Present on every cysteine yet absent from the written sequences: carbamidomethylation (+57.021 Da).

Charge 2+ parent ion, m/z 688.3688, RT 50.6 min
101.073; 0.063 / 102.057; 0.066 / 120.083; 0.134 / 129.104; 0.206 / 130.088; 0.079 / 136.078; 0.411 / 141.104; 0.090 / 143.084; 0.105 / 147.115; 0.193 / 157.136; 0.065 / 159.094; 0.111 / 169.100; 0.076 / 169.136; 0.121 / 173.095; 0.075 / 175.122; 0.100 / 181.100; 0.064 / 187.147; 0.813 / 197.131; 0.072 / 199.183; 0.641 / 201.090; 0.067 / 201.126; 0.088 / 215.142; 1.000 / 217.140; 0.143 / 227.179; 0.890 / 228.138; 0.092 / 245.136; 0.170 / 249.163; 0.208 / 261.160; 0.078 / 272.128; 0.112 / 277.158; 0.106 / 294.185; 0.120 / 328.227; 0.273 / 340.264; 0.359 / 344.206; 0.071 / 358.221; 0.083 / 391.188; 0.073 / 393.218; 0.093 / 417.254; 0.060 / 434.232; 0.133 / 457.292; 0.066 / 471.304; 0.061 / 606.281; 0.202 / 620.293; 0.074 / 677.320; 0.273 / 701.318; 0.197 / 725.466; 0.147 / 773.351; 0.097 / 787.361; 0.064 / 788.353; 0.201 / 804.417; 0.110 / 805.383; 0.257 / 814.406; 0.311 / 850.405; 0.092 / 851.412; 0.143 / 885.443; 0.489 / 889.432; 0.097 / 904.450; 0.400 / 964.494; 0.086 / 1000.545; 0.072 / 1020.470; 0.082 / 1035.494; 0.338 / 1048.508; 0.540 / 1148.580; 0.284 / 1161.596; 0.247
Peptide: TLLYAIN[Ammonia-loss]GGVDEK (leaning)
Observed mass: 1374.723 Da
Labelled peaks: 102.057: imm E; 129.104: y1-18; 130.088: y1-17; 136.078: imm Y; 147.115: y1; 187.147: a2; 197.131: b2-18; 215.142: b2; 272.128: internal-GVD; 328.227: b3; 391.188: y3; 701.318: y7; 814.406: y8; 885.443: y9; 1048.508: y10; 1161.596: y11

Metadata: Sample conditions: material: bacterial cells; medium: meat simulation medium; time: exponential growth phase. The enzyme used for digestion was trypsin. Mass spectrometer: Q Exactive HF-X. Fragmentation method: HCD.